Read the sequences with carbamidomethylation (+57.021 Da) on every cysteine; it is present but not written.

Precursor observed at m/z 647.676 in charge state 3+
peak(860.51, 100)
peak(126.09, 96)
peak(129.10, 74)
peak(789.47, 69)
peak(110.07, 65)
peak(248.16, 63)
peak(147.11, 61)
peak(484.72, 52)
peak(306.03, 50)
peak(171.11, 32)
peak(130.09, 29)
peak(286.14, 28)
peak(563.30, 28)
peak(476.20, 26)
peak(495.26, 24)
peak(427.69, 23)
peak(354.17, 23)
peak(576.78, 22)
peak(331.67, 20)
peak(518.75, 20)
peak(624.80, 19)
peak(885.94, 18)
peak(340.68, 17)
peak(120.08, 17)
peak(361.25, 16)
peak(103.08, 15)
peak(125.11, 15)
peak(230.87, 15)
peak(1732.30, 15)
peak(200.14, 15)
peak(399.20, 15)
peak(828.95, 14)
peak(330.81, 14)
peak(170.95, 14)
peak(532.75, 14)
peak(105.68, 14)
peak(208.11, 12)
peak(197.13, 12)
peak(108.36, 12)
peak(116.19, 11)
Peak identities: 147.11 is y1 +K, 248.16 is y2 +T, 361.25 is y3 +L, 563.30 is y5 +SD, 789.47 is y7 +LL, 860.51 is y8 +A, 427.69 is b8++, 484.72 is b9++ +N, 576.78 is b11++ +IA, 129.10 is y1-H2O, 130.09 is y1-NH3, 495.26 is b5-H2O, 476.20 is b9-NH3++, 532.75 is b10-NH3++, 624.80 is b12-NH3++, 171.11 is int GL, 110.07 is Imm-H
Candidate: (+43.01)-KNGGLGHM(+15.99)NIALLSDLTK
Confidence: less likely
Precursor neutral mass: 1940.006 Da

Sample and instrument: Sample organism: Homo sapiens. Conditions of this sample: run type: fraction series; material: kidney cortex biopsy, pooled; fraction: gel slice 20. The digestion used trypsin. MS instrument: Q Exactive HF.